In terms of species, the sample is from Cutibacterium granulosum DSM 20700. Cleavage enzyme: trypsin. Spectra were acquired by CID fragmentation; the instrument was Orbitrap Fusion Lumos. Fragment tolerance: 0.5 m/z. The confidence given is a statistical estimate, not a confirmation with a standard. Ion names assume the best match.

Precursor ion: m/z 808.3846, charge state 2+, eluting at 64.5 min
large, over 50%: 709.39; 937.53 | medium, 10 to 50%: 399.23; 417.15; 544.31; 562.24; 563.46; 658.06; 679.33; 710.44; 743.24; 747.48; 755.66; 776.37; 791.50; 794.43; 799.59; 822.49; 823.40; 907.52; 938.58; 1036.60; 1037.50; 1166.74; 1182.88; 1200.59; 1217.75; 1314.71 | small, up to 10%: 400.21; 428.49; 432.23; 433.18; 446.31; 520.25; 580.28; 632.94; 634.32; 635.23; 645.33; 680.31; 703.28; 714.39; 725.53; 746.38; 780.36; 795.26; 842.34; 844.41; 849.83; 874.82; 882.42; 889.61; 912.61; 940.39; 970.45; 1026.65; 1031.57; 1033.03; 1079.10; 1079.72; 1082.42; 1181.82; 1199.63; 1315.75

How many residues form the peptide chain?
Number of residues: 13.

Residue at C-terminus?
R = arginine.

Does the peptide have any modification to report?
Modifications to report: none.

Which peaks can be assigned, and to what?
mz,ion
399.23,y3 +SHR
709.39,y5 +FY
822.49,y6 +I
937.53,y7 +D
1036.60,y8 +V
1314.71,y10 +DY
658.06,y10++
714.39,y11++ +L
417.15,b4
580.28,b5 +Y
679.33,b6 +V
794.43,b7 +D
907.52,b8 +I
1217.75,b10 +FY
544.31,y4-H2O
776.37,b7-H2O
889.61,b8-H2O
1026.65,a9
562.24,y4 or b5-H2O
1199.63,y9 or b10-H2O
799.59,precursor-H2O++
680.31,b6 13C
710.44,y5 13C
795.26,b7 13C
823.40,y6 13C
938.58,y7 13C
1037.50,y8 13C
1315.75,y10 13C

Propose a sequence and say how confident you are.
1. MGLDYVDIFYSHR	99%

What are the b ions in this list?
b4, b5, b6, b7, b8 and b10.